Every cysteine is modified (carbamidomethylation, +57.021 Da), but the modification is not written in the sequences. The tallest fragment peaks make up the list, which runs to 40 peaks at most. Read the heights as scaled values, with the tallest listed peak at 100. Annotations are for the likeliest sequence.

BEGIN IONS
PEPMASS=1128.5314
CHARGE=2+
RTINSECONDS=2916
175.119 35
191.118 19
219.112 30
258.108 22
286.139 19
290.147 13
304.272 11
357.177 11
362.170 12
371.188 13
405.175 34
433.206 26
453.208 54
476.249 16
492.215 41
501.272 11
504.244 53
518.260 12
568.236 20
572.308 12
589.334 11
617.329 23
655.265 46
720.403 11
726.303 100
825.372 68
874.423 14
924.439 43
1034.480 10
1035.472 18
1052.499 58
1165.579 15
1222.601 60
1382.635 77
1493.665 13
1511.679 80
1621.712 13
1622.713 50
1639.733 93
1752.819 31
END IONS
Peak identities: 175.119 is y1, 191.118 is a2, 219.112 is b2, 258.108 is internal QE, 286.139 is internal VDA, 290.147 is y2, 362.170 is internal FVD, 433.206 is b4, 453.208 is y3, 476.249 is a5, 504.244 is b5, 568.236 is y4, 589.334 is a6, 617.329 is b6, 655.265 is y5, 726.303 is y6, 825.372 is y7, 874.423 is b8, 924.439 is y8, 1035.472 is y9-NH3, 1052.499 is y9, 1165.579 is y10, 1222.601 is y11, 1382.635 is y12, 1493.665 is y13-H2O, 1511.679 is y13, 1621.712 is y14-H2O, 1622.713 is y14-NH3, 1639.733 is y14, 1752.819 is y15
Candidate: AFVDAIQECGIQVVASDYDR
Posterior probability: 99%
Modifications: only the fixed ones
Theoretical neutral mass: 2255.0528 Da
Share of listed intensity explained: 87%
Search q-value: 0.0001
Taxon: Toxoplasma gondii

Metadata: Taxonomy: Toxoplasma gondii GT1. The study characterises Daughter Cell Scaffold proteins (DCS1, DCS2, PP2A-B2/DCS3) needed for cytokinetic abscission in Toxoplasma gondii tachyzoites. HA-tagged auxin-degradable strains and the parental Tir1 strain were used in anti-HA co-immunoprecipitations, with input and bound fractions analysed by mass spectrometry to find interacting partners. The sample: material: tachyzoites. Protein digestion was performed with trypsin. Spectrometer: Q Exactive.